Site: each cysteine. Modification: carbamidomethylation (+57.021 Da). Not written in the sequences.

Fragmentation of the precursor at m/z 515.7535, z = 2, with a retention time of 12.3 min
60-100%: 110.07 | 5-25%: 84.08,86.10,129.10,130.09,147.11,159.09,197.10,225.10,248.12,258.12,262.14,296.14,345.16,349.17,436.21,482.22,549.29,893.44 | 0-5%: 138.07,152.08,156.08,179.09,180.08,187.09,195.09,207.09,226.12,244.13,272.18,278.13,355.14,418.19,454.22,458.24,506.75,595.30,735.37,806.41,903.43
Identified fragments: 147.11 y1 +K, 262.14 y2 +D, 349.17 y3 +S, 436.21 y4 +S, 549.29 y5 +I, 735.37 y6 +W, 806.41 y7 +A, 893.44 y8 +S, 225.10 b2 +HS, 296.14 b3 +A, 482.22 b4 +W, 595.30 b5 +I, 129.10 y1-H2O, 130.09 y1-NH3, 244.13 y2-H2O, 418.19 y4-H2O, 207.09 b2-H2O, 278.13 b3-H2O, 197.10 a2, 454.22 a4, 506.75 precursor-H2O 2+, 258.12 int(AW), 345.16 int(SAW), 458.24 int(SAWI), 84.08 imm(K-NH3), 86.10 imm(L/I), 110.07 imm(H), 159.09 imm(W)
Proposed peptide: HSAWISSDK 99%
Calculated mass: 1029.4880 Da
Matched intensity: 90%
Backbone bonds with an ion: 8 of 8
Taxon: Kuenenia stuttgartiensis
Order not shown by the fragments: none

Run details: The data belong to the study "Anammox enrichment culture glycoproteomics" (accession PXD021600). Organisms in this study: Candidatus Kuenenia stuttgartensis and Candidatus Brocadia sapporoensis. Sample details: material: enrichment culture biomass. Digestion was done with trypsin. Run on Q Exactive, fragmented with HCD.